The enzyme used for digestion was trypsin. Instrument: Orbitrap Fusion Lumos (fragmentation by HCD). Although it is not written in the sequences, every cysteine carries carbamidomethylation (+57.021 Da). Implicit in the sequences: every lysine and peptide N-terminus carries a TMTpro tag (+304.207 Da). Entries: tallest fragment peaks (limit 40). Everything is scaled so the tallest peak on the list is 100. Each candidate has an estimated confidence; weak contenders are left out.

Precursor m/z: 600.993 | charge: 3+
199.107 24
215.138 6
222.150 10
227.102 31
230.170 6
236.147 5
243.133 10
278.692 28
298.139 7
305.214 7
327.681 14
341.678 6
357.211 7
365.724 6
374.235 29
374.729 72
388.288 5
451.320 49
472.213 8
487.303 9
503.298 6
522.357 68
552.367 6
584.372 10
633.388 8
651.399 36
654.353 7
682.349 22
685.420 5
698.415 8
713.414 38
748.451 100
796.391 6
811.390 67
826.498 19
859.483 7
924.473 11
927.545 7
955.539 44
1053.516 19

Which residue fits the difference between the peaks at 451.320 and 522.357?
The distance between the peaks is 71.037, which fits the residue mass of alanine (A), 71.037.

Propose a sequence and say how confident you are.
#1 S[Phospho]PLELEPEAK, probability 0.99

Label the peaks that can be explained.
451.320 (y1), 522.357 (y2), 651.399 (y3), 748.451 (y4), 374.729 (y4++), 472.213 (b1), 682.349 (b3), 811.390 (b4), 924.473 (b5), 1053.516 (b6), 633.388 (y3-H2O), 365.724 (y4-H2O++), 859.483 (y5-H2O), 584.372 (b3-H3PO4), 713.414 (b4-H3PO4), 826.498 (b5-H3PO4), 955.539 (b6-H3PO4), 654.353 (a3), 199.107 (int(EP-CO)), 215.138 (int(LE-CO)), 227.102 (int(EP)), 243.133 (int(LE)), 298.139 (int(PEA)), 305.214 (intact tag)

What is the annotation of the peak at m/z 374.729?
The peak at m/z 374.729 belongs to y4++, i.e. the last 4 residues (PEAK), charge 2+.

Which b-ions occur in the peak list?
b1, b3, b4, b5 and b6.

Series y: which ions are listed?
y1, y2, y3 and y4.

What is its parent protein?
DNA damage-binding protein 2 (DDB2, Q92466), residues 26 to 35.